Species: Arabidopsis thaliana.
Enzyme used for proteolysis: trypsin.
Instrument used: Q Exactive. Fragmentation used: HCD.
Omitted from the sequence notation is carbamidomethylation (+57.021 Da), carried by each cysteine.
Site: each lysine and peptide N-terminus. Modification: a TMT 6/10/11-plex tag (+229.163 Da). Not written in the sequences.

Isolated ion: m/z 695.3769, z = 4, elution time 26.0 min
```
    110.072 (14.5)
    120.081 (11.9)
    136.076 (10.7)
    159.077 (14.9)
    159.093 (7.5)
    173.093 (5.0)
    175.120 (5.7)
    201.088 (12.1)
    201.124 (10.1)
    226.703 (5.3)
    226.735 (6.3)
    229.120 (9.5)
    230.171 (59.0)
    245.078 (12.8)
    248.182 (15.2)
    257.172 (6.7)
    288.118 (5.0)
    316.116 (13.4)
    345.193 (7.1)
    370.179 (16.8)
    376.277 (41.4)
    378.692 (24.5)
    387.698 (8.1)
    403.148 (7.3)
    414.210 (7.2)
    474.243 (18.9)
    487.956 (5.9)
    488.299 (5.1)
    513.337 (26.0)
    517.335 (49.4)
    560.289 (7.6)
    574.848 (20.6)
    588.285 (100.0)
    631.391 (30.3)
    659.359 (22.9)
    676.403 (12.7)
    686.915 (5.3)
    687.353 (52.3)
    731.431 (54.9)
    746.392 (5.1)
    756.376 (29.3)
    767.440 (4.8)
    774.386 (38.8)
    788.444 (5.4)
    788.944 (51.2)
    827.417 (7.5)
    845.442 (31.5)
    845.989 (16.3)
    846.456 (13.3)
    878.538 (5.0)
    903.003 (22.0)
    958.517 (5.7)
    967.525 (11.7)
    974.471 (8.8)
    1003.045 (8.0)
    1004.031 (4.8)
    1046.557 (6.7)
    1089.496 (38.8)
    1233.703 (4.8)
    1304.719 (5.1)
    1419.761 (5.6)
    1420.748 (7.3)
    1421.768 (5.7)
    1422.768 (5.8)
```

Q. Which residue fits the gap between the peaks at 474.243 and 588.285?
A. Gap: 114.042 | Match: asparagine (N) | Residue mass: 114.043

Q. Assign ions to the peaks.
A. y1 +K = 376.277, y2 +H = 513.337, y2^2 = 257.172, y3 +Y = 676.403, y4^2 +K = 517.335, y5^2 +D = 574.848, y6^2 +L = 631.391, y8^2 +AE = 731.431, y8^3 = 487.956, y9^2 +D = 788.944, y11^2 +DL = 903.003, y12^2 +E = 967.525, y13^2 +A = 1003.045, y14^2 +S = 1046.557, b2 +DE = 474.243, b3 +N = 588.285, b4 +V = 687.353, b5 +S = 774.386, b7 +AE = 974.471, b8 +D = 1089.496, y12-18^2 = 958.517, b5-18 = 756.376, b6-18 = 827.417, a3 = 560.289, a4 = 659.359, a5 = 746.392, int(SA) = 159.077, int(AE-28) = 173.093, int(AE) = 201.088, int(DL-28) = 201.124, int(DL) = 229.120, int(ED) = 245.078, int(SAE) = 288.118, int(AED) = 316.116, int(SAED) = 403.148, H immonium = 110.072, Y immonium = 136.076, whole tag = 230.171, y8^3 13C = 488.299

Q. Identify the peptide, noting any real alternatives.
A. DENVSAEDLDAELDKYHK
Chance of being right: 0.99
Alternative assignments: none close

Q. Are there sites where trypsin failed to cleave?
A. The count is 1, after K15.

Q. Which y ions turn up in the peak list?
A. y1, y2, y3, y4, y5, y6, y8, y9, y11, y12, y13 and y14.

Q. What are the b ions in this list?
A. b2, b3, b4, b5, b7 and b8.

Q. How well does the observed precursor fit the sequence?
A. The m/z calculates to 695.3655, so the error is +16.4 ppm.